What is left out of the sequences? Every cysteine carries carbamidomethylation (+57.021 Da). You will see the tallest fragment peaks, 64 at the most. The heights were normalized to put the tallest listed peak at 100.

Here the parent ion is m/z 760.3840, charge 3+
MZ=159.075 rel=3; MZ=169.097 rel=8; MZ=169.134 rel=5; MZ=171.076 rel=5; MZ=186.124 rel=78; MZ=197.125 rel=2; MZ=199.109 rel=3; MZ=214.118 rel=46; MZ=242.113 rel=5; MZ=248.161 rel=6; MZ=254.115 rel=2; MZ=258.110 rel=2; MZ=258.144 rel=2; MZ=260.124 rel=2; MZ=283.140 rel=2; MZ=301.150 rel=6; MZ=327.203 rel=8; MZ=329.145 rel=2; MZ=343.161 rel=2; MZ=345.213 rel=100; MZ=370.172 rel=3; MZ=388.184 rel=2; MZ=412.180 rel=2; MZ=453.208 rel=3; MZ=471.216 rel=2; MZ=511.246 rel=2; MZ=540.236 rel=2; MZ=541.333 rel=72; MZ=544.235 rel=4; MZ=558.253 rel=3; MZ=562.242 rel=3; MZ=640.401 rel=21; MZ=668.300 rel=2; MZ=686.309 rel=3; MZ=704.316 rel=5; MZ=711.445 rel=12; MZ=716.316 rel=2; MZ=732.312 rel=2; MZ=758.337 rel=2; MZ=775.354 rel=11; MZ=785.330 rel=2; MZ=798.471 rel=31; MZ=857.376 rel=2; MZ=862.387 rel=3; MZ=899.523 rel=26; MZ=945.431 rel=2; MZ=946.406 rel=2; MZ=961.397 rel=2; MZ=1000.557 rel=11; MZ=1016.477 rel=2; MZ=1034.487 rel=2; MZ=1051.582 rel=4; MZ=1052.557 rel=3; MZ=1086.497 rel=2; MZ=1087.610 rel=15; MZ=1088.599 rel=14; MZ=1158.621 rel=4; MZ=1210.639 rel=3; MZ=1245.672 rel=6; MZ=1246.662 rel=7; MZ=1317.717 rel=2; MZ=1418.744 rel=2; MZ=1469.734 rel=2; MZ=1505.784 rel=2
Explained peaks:
159.075	internal-AS
186.124	a2
199.109	internal-PT
214.118	b2
242.113	internal-AST-18
248.161	y2
258.144	internal-SAV
260.124	internal-AST
283.140	b3-18
301.150	b3
327.203	y3-18
345.213	y3
370.172	b4-18
388.184	b4
471.216	b5-18
541.333	y5
558.253	b6-18
640.401	y6
686.309	b7-18
704.316	b7
711.445	y7
758.337	b8-17
775.354	b8
798.471	y8
862.387	b9
899.523	y9
945.431	b10-18
946.406	b10-17
1000.557	y10
1016.477	b11-18
1034.487	b11
1087.610	y11
1158.621	y12
1245.672	y13
Peptide: NVSSTSQASTASASTTSAVPVPTK [high]
Mods: none
Calculated monoisotopic mass: 2278.1288 Da
Explained intensity: 84%
Backbone bonds with an ion: 17 of 23
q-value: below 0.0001
Organism: Sordaria macrospora
Observed mass: 2278.130 Da

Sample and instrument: Source organism: Sordaria macrospora. Peptides were produced with trypsin as the protease.